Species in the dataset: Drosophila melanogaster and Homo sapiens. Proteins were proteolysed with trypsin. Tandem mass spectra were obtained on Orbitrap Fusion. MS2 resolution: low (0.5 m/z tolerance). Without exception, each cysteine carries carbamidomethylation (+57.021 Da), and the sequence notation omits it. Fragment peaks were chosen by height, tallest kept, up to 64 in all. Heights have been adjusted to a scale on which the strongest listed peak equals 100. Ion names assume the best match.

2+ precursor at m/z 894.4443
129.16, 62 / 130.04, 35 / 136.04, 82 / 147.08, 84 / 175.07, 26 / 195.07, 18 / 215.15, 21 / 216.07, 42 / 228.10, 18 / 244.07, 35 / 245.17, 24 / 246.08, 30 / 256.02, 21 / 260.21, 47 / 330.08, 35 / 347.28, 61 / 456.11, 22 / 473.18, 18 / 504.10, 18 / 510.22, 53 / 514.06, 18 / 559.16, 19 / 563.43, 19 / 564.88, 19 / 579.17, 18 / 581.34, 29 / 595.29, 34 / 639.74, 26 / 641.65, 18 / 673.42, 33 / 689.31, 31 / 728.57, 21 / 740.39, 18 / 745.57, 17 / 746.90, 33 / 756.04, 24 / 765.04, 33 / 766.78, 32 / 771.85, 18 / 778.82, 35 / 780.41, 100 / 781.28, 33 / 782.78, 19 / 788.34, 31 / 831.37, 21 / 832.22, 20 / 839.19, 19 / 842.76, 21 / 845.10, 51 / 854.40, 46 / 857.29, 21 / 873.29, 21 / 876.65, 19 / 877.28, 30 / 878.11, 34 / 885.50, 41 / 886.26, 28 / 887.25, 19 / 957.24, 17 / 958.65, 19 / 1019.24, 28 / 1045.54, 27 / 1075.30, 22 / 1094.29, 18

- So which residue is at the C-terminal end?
  Residue: lysine (K).

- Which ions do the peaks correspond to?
  * 147.08 = y1
* 260.21 = y2
* 347.28 = y3
* 510.22 = y4
* 581.34 = y5
* 831.37 = y7
* 780.41 = y13++
* 845.10 = y14++
* 765.04 = b13++
* 129.16 = y1-H2O
* 885.50 = precursor-H2O++
* 136.04 = imm(Y)

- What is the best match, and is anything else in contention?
  #1 VESRNELESYAYSLK (confidence 99%)

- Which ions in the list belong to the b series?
  b13.

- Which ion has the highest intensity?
  The ion at m/z 780.41 is y13++, corresponding to the last 13 residues (SRNELESYAYSLK), charge 2+.

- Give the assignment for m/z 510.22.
  m/z 510.22: y4, the last 4 residues (YSLK), charge 1+.

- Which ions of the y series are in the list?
  y1, y2, y3, y4, y5, y7, y13 and y14.